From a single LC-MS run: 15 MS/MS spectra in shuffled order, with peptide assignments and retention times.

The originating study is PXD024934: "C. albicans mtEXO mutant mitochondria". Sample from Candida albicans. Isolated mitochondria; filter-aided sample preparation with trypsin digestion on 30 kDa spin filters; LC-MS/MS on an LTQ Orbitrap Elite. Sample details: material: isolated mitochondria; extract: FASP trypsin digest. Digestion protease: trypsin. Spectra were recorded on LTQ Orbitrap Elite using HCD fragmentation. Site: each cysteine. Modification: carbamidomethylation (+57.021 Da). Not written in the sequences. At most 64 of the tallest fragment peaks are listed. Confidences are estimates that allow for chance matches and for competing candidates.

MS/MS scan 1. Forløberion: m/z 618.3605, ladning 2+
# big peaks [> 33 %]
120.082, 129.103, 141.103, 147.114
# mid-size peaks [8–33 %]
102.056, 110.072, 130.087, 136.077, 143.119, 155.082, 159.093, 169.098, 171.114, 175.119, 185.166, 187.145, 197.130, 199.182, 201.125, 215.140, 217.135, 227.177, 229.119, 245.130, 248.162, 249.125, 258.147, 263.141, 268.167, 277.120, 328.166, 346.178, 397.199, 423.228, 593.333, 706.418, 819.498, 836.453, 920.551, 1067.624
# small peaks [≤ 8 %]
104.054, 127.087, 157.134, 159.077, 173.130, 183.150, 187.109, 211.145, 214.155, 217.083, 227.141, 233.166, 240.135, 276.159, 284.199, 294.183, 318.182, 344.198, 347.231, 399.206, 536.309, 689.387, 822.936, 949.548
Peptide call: APFTIIGLFEK - almost certain
Interpreted peaks: {"102.056": "Imm-E", "120.082": "Imm-F", "129.103": "y1-H2O", "130.087": "y1-NH3", "141.103": "a2", "143.119": "internal-IG-CO", "147.114": "y1", "169.098": "b2", "171.114": "internal-IG", "187.145": "internal-TI-CO", "197.130": "internal-TI-H2O", "199.182": "internal-II-CO", "215.140": "internal-TI", "217.135": "internal-PF-CO", "227.177": "internal-II", "245.130": "internal-PF", "249.125": "internal-FT", "258.147": "y2-H2O", "276.159": "y2", "277.120": "internal-FE", "284.199": "internal-IIG", "318.182": "internal-GLF", "328.166": "internal-PFT-H2O", "346.178": "internal-PFT", "399.206": "b4-H2O", "423.228": "y3", "536.309": "y4", "593.333": "y5", "689.387": "y6-NH3", "706.418": "y6", "819.498": "y7", "920.551": "y8", "1067.624": "y9"}
Eluted at 151.4 min

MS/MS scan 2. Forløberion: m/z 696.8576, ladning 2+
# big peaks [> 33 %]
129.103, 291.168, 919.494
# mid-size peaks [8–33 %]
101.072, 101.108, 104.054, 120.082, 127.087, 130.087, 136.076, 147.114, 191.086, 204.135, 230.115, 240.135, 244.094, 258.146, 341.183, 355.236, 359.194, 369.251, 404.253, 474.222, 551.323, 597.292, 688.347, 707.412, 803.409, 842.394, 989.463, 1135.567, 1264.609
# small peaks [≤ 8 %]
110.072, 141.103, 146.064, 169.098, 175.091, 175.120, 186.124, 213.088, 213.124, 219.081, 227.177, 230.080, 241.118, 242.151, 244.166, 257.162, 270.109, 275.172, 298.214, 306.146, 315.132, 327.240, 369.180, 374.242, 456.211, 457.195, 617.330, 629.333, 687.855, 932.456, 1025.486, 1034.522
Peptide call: KETDPDGVFLSGK - almost certain
Interpreted peaks: {"101.108": "a1", "120.082": "Imm-F", "129.103": "y1-H2O", "130.087": "y1-NH3", "147.114": "y1", "186.124": "y2-H2O", "204.135": "y2", "213.088": "internal-DP", "240.135": "b2-H2O", "241.118": "b2-NH3", "258.146": "b2", "270.109": "internal-PDG", "291.168": "y3", "341.183": "b3-H2O", "359.194": "b3", "369.180": "internal-PDGV", "404.253": "y4", "456.211": "b4-H2O", "457.195": "b4-NH3", "474.222": "b4", "551.323": "y5", "629.333": "internal-PDGVFL", "687.855": "precursor-H2O++", "688.347": "precursor-NH3++", "707.412": "y7", "842.394": "b8", "919.494": "y9", "989.463": "b9", "1034.522": "y10", "1135.567": "y11", "1264.609": "y12"}
Probably co-isolated: MSDQEWDQVQK [z=2] - b2 219.081, y2 275.172, y3 374.242, y5 617.330, y6 803.409, y7 932.456
Eluted at 53.0 min

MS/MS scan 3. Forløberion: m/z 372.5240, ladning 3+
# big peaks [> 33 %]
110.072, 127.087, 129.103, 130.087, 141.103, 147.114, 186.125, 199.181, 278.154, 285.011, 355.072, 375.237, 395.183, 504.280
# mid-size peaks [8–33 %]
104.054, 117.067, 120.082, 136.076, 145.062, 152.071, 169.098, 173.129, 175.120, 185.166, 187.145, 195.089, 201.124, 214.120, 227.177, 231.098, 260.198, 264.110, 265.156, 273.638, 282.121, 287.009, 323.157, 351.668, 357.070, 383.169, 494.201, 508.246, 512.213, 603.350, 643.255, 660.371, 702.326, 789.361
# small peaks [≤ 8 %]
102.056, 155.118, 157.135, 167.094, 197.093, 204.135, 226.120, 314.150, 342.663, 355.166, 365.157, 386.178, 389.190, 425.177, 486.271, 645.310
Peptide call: NVISGHTEMK - almost certain
Interpreted peaks: {"102.056": "Imm-E", "104.054": "Imm-M", "110.072": "Imm-H", "117.067": "internal-SG-CO", "129.103": "y1-H2O", "130.087": "y1-NH3", "145.062": "internal-SG", "147.114": "y1", "167.094": "internal-GH-CO", "173.129": "internal-IS-CO", "186.125": "a2", "195.089": "internal-GH", "197.093": "b2-NH3", "201.124": "internal-IS", "214.120": "b2", "231.098": "internal-TE", "264.110": "internal-SGH-H2O", "278.154": "y2", "282.121": "internal-SGH", "314.150": "y5-H2O++", "323.157": "y5++", "342.663": "y6-H2O++", "351.668": "y6++", "383.169": "internal-SGHT", "386.178": "y7-H2O++", "389.190": "y3-H2O", "395.183": "y7++", "425.177": "internal-GHTE", "508.246": "y4", "645.310": "y5", "702.326": "y6", "789.361": "y7"}
Eluted at 30.2 min

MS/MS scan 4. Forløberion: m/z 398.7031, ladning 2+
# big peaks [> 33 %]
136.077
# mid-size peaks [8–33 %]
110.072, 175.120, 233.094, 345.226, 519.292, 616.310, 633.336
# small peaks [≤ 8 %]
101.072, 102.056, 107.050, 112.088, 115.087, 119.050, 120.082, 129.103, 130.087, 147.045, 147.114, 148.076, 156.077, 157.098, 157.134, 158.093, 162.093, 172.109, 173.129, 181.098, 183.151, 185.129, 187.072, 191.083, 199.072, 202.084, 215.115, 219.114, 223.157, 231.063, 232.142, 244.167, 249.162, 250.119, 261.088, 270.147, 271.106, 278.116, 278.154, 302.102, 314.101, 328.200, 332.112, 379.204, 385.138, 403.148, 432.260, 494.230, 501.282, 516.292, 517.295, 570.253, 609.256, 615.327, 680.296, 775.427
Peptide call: YNSSIGR - almost certain
Interpreted peaks: {"112.088": "Imm-R-NH3", "136.077": "Imm-Y", "158.093": "y1-NH3", "175.120": "y1", "202.084": "internal-NS", "215.115": "y2-NH3", "232.142": "y2", "250.119": "a2", "261.088": "b2-NH3", "278.116": "b2", "328.200": "y3-NH3", "345.226": "y3", "432.260": "y4", "501.282": "y5-H2O", "519.292": "y5", "615.327": "y6-H2O", "616.310": "y6-NH3", "633.336": "y6"}
Eluted at 22.8 min

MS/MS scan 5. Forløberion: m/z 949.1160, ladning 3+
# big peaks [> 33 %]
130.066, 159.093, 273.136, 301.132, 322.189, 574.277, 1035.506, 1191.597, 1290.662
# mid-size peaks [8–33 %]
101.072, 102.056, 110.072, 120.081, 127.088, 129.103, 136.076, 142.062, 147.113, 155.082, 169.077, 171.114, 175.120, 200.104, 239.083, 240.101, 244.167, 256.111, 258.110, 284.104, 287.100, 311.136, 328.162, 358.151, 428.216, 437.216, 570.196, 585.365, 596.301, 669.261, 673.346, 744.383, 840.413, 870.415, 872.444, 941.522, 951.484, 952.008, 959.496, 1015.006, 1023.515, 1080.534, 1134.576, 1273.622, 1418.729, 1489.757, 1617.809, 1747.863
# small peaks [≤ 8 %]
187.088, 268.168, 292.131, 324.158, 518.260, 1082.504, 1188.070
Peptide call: NWGNDVDQGLEQAQVGVYQAVHDFR - almost certain
Interpreted peaks: {"101.072": "Imm-Q", "102.056": "Imm-E", "110.072": "Imm-H", "120.081": "Imm-F", "136.076": "Imm-Y", "159.093": "Imm-W", "171.114": "internal-GL", "175.120": "y1", "200.104": "internal-QA", "240.101": "internal-EQ-H2O", "258.110": "internal-EQ", "273.136": "a2", "284.104": "b2-NH3", "287.100": "internal-GND", "292.131": "internal-YQ", "301.132": "b2", "322.189": "y2", "328.162": "internal-QAQ", "358.151": "b3", "428.216": "y7-NH3++", "437.216": "y3", "518.260": "y8++", "570.196": "b5-NH3", "574.277": "y4", "596.301": "y10++", "669.261": "b6-NH3", "673.346": "y5", "744.383": "y6", "872.444": "y7", "1035.506": "y8", "1080.534": "y19++", "1134.576": "y9", "1191.597": "y10", "1290.662": "y11", "1418.729": "y12", "1489.757": "y13", "1617.809": "y14"}
Eluted at 154.2 min

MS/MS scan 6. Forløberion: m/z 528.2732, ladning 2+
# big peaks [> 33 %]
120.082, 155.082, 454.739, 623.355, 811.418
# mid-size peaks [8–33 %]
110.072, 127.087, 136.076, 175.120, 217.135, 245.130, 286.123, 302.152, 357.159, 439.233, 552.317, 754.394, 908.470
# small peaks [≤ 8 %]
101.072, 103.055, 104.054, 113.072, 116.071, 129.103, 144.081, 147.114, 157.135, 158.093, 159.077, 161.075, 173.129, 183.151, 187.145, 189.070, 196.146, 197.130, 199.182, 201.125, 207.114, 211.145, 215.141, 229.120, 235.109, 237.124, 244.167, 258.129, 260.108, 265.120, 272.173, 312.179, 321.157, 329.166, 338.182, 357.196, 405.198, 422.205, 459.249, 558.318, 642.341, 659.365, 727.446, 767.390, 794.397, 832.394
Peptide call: FPGMAITYR - almost certain
Interpreted peaks: {"104.054": "Imm-M", "120.082": "Imm-F", "127.087": "internal-PG-CO", "136.076": "Imm-Y", "155.082": "internal-PG", "158.093": "y1-NH3", "161.075": "internal-GM-CO", "175.120": "y1", "187.145": "internal-IT-CO", "189.070": "internal-GM", "197.130": "internal-IT-H2O", "215.141": "internal-IT", "217.135": "a2", "237.124": "internal-TY-CO", "245.130": "b2", "260.108": "internal-GMA", "265.120": "internal-TY", "286.123": "internal-PGM", "302.152": "b3", "312.179": "y5++", "321.157": "y2-NH3", "338.182": "y2", "357.159": "internal-PGMA", "422.205": "y3-NH3", "439.233": "y3", "454.739": "y8++", "552.317": "y4", "623.355": "y5", "754.394": "y6", "794.397": "y7-NH3", "811.418": "y7", "908.470": "y8"}
Eluted at 80.4 min

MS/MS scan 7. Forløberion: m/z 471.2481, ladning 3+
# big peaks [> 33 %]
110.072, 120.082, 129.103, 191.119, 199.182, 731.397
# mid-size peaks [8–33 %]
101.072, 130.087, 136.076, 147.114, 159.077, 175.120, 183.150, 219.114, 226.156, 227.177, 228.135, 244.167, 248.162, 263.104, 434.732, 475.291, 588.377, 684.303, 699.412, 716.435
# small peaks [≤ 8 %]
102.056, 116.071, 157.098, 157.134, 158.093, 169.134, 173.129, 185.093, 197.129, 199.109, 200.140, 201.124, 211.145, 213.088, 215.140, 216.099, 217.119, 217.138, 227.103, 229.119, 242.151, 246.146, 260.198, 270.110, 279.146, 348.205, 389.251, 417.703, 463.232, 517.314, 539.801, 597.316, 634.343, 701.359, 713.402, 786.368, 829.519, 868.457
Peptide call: AFDPIHPGDTLTK - almost certain
Interpreted peaks: {"110.072": "Imm-H", "116.071": "y2-NH3++", "120.082": "Imm-F", "129.103": "y1-H2O", "130.087": "y1-NH3", "147.114": "y1", "183.150": "internal-PI-CO", "185.093": "internal-DP-CO", "191.119": "a2", "197.129": "internal-TL-H2O", "211.145": "internal-PI", "213.088": "internal-DP", "215.140": "internal-TL", "219.114": "b2", "248.162": "y2", "263.104": "internal-FD", "270.110": "internal-PGD", "348.205": "internal-PIH", "434.732": "y8++", "463.232": "internal-DPIH", "539.801": "y10++", "597.316": "y11++", "634.343": "y6", "731.397": "y7", "868.457": "y8"}
Eluted at 68.8 min

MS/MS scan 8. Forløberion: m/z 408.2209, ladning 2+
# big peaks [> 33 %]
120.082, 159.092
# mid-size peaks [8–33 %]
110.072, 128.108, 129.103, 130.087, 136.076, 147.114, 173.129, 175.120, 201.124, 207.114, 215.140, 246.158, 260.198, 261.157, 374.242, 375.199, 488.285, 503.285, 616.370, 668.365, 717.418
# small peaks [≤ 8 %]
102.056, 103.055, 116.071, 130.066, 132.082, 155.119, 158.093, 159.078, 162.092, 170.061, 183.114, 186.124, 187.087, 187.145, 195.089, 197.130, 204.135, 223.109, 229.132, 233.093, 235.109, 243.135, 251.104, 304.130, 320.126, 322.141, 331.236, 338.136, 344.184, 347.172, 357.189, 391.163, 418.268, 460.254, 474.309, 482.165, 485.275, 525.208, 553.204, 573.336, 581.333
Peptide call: FSYSALK - almost certain
Interpreted peaks: {"120.082": "Imm-F", "129.103": "y1-H2O", "130.087": "y1-NH3", "136.076": "Imm-Y", "147.114": "y1", "201.124": "y4-NH3++", "207.114": "a2", "235.109": "b2", "260.198": "y2", "304.130": "internal-YSA-H2O", "320.126": "internal-SYS-H2O", "322.141": "internal-YSA", "331.236": "y3", "338.136": "internal-SYS", "418.268": "y4", "581.333": "y5", "668.365": "y6"}
Eluted at 52.9 min

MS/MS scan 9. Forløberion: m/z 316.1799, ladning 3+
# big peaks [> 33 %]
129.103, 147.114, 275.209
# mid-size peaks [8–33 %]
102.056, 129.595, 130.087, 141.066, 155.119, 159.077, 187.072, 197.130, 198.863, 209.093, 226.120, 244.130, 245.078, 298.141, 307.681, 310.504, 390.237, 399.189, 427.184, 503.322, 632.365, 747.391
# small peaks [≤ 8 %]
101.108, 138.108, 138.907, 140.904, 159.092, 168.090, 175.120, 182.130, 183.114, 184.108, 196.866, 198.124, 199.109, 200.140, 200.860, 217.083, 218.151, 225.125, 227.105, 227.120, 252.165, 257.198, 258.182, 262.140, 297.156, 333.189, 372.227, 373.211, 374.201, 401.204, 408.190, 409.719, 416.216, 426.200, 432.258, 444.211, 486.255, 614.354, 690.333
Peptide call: KADELDKK - almost certain
Interpreted peaks: {"101.108": "a1", "102.056": "Imm-E", "129.103": "y1-H2O", "129.595": "y2-NH3++", "130.087": "y1-NH3", "138.108": "y2++", "147.114": "y1", "159.077": "internal-AD-CO", "182.130": "b2-H2O", "183.114": "b2-NH3", "187.072": "internal-AD", "200.140": "b2", "217.083": "internal-DE-CO", "244.130": "internal-DK", "245.078": "internal-DE", "252.165": "y4++", "257.198": "y2-H2O", "258.182": "y2-NH3", "275.209": "y2", "297.156": "b3-H2O", "298.141": "b3-NH3", "307.681": "y5-H2O++", "310.504": "precursor-NH3+++", "372.227": "y3-H2O", "373.211": "y3-NH3", "374.201": "y6++", "390.237": "y3", "401.204": "y7-NH3++", "409.719": "y7++", "416.216": "a4", "426.200": "b4-H2O", "427.184": "b4-NH3", "444.211": "b4", "486.255": "internal-ELDK", "503.322": "y4", "614.354": "y5-H2O", "632.365": "y5", "747.391": "y6"}
Eluted at 16.2 min

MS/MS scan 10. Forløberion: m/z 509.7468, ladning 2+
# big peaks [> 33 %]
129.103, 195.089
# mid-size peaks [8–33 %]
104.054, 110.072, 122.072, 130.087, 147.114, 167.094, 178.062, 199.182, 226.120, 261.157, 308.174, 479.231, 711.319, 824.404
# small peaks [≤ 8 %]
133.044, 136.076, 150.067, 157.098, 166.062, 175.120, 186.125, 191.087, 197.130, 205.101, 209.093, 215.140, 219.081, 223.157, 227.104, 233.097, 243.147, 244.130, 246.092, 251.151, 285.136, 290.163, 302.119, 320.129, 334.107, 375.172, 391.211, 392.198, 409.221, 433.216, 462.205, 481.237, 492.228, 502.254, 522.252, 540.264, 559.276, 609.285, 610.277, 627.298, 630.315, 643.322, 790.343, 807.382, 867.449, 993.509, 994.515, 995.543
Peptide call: GHITMSMNK - almost certain
Interpreted peaks: {"104.054": "Imm-M", "110.072": "Imm-H", "129.103": "y1-H2O", "130.087": "y1-NH3", "147.114": "y1", "167.094": "a2", "191.087": "internal-MS-CO", "195.089": "b2", "197.130": "internal-IT-H2O", "205.101": "internal-TM-CO", "215.140": "internal-IT", "219.081": "internal-MS", "223.157": "internal-HI-CO", "233.097": "internal-TM", "243.147": "y2-H2O", "244.130": "y2-NH3", "246.092": "internal-MN", "251.151": "internal-HI", "261.157": "y2", "290.163": "b3-H2O", "302.119": "internal-TMS-H2O", "308.174": "b3", "320.129": "internal-TMS", "375.172": "y3-NH3", "391.211": "b4-H2O", "392.198": "y3", "409.221": "b4", "433.216": "internal-ITMS", "462.205": "y4-NH3", "479.231": "y4", "481.237": "y8++", "522.252": "b5-H2O", "540.264": "b5", "609.285": "b6-H2O", "610.277": "y5", "627.298": "b6", "711.319": "y6", "807.382": "y7-NH3", "824.404": "y7"}
Eluted at 31.1 min

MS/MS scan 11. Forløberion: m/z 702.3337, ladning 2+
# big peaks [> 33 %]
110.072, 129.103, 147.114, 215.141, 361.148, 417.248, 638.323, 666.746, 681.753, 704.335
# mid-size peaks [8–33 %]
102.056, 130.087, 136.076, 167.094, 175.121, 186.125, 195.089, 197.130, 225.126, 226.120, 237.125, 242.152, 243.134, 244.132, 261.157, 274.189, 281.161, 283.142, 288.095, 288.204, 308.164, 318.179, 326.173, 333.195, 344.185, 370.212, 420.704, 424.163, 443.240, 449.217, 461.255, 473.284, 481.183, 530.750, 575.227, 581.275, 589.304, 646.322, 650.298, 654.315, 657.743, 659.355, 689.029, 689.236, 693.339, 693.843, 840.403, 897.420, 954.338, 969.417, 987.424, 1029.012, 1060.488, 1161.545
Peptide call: ELTYGHGGGDVGNK - almost certain
Interpreted peaks: {"102.056": "a1", "110.072": "Imm-H", "129.103": "y1-H2O", "130.087": "y1-NH3", "136.076": "Imm-Y", "147.114": "y1", "167.094": "internal-GH-CO", "195.089": "internal-GH", "215.141": "a2", "225.126": "b2-H2O", "243.134": "b2", "244.132": "y2-NH3", "261.157": "y2", "318.179": "y3", "326.173": "b3-H2O", "344.185": "b3", "417.248": "y4", "420.704": "y9++", "449.217": "y10++", "530.750": "y11++", "581.275": "y12++", "589.304": "y6", "646.322": "y7", "693.339": "precursor-H2O++", "693.843": "precursor-H2O++ 13C", "840.403": "y9", "897.420": "y10", "969.417": "b10-H2O", "987.424": "b10", "1060.488": "y11", "1161.545": "y12"}
Eluted at 29.3 min

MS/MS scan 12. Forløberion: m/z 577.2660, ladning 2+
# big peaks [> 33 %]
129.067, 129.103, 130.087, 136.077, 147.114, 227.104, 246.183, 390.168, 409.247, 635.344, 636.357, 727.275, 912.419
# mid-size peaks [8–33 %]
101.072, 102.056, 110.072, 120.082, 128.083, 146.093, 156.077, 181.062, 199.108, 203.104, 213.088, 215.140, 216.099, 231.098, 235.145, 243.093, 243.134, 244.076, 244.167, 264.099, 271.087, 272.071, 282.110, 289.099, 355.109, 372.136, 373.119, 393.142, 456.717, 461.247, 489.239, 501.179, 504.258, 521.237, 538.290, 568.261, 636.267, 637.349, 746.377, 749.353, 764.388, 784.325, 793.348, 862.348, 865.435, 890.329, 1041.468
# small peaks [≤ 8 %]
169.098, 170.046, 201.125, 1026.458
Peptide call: QCTEPEYVK - almost certain
Interpreted peaks: {"101.072": "a1", "102.056": "Imm-E", "129.103": "y1-H2O", "130.087": "y1-NH3", "136.077": "Imm-Y", "147.114": "y1", "199.108": "internal-EP-CO", "203.104": "internal-TE-CO", "213.088": "internal-TE-H2O", "227.104": "internal-EP", "231.098": "internal-TE", "246.183": "y2", "271.087": "b2-H2O", "272.071": "b2-NH3", "289.099": "b2", "372.136": "b3-H2O", "373.119": "b3-NH3", "390.168": "internal-PEY", "409.247": "y3", "489.239": "internal-PEYV", "501.179": "b4-H2O", "538.290": "y4", "568.261": "precursor-H2O++", "635.344": "y5", "727.275": "b6-H2O", "746.377": "y6-H2O", "764.388": "y6", "865.435": "y7"}
Eluted at 31.0 min

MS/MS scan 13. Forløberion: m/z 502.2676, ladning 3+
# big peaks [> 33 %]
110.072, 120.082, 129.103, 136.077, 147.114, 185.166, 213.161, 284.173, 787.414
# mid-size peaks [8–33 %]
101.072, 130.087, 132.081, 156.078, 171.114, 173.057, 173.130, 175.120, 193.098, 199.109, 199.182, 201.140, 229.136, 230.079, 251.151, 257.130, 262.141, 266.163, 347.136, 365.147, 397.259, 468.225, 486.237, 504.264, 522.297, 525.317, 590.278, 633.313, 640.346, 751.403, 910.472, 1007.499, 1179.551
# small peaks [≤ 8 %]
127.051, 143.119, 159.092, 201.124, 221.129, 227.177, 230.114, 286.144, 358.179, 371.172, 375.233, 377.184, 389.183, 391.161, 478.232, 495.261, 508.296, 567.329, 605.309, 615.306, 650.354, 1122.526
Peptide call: VLIGDGYFDQLHK - almost certain
Interpreted peaks: {"101.072": "Imm-Q", "110.072": "Imm-H", "120.082": "Imm-F", "129.103": "y1-H2O", "130.087": "y1-NH3", "136.077": "Imm-Y", "143.119": "internal-IG-CO", "147.114": "y1", "171.114": "internal-IG", "173.057": "internal-GD", "185.166": "a2", "199.182": "internal-LI-CO", "213.161": "b2", "227.177": "internal-LI", "230.079": "internal-GDG", "251.151": "internal-LH", "266.163": "y2-H2O", "284.173": "y2", "286.144": "internal-IGD", "391.161": "internal-FDQ", "397.259": "y3", "508.296": "y4-NH3", "525.317": "y4", "590.278": "y10++", "640.346": "y5", "787.414": "y6", "1007.499": "y8", "1122.526": "y9", "1179.551": "y10"}
Eluted at 92.7 min

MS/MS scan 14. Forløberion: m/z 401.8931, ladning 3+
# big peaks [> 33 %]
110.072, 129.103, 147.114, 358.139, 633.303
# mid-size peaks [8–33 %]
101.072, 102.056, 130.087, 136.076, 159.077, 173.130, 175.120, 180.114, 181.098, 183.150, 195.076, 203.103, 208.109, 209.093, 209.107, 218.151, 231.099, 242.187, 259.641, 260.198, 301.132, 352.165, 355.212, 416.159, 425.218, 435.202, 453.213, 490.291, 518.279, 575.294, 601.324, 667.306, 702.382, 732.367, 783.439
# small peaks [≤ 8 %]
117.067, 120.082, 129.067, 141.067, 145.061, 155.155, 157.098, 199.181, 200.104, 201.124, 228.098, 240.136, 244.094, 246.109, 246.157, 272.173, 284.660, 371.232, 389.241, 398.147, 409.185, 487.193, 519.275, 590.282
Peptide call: LKQDTQTEIK - almost certain
Interpreted peaks: {"101.072": "Imm-Q", "102.056": "Imm-E", "129.103": "y1-H2O", "130.087": "y1-NH3", "147.114": "y1", "242.187": "b2", "260.198": "y2", "284.660": "b5-H2O++", "371.232": "y3-H2O", "389.241": "y3", "490.291": "y4", "601.324": "y5-NH3"}
Eluted at 22.8 min

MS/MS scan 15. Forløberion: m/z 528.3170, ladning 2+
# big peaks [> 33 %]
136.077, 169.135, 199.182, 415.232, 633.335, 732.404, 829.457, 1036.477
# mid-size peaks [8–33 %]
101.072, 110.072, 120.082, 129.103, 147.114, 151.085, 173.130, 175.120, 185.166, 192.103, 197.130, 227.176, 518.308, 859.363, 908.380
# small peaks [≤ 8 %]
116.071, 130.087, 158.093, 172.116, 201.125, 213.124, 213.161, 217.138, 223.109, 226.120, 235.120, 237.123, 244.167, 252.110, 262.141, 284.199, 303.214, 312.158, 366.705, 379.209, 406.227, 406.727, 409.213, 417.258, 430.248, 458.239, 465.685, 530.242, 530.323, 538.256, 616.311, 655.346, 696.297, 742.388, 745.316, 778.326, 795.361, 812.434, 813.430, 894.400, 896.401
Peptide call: LIPVDTNKR - almost certain
Interpreted peaks: {"158.093": "y1-NH3", "169.135": "internal-PV-CO", "175.120": "y1", "197.130": "internal-PV", "199.182": "a2", "227.176": "b2", "303.214": "y2", "312.158": "internal-PVD", "366.705": "y6++", "406.227": "y7-H2O++", "415.232": "y7++", "417.258": "y3", "518.308": "y4", "616.311": "y5-NH3", "633.335": "y5", "655.346": "internal-PVDTNK", "732.404": "y6", "812.434": "y7-NH3", "829.457": "y7"}
Eluted at 32.8 min